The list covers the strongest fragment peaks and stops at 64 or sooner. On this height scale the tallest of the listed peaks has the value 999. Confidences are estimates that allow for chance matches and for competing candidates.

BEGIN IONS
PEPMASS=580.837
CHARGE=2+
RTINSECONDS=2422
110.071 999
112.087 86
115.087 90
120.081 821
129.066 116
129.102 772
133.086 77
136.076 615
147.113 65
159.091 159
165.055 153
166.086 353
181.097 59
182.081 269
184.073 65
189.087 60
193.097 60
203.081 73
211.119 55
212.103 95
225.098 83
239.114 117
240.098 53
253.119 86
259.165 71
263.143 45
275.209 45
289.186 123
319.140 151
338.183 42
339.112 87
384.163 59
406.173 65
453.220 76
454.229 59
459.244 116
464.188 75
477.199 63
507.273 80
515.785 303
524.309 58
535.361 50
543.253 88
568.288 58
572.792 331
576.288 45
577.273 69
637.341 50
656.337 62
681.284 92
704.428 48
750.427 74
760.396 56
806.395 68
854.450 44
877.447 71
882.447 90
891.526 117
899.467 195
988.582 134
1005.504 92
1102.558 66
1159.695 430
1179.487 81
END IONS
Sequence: ATPNEIFLKK
Confidence: strong
Mods: none
Calculated mass: 1159.6601 Da
Explained intensity: 22%
Cleavages seen: 5 of 9
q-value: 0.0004
Species: Homo sapiens
Precursor neutral mass: 1159.659 Da
Residues whose order the peaks leave open: A1-T2, N4-I6, F7-L8
Ions assigned: 147.113 is y1, 275.209 is y2, 535.361 is y4, 891.526 is y7, 988.582 is y8, 129.102 is y1-H2O, 120.081 is Imm-F
Likely also present: RQEEISRLM/2 at m/z 581.31, with 263.143 is y2, 543.253 is b4, 656.337 is b5, 877.447 is y7, 899.467 is b7, 1005.504 is y8

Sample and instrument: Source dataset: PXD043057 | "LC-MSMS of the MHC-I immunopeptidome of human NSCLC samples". Sample from Homo sapiens. Experimental condition: material: lung tumor tissue; clinical group: non-small cell lung carcinoma; extract: MHC class I immunoprecipitation (W6/32), eluted peptides. The workflow contained no protease digestion step. The instrument used was orbitrap.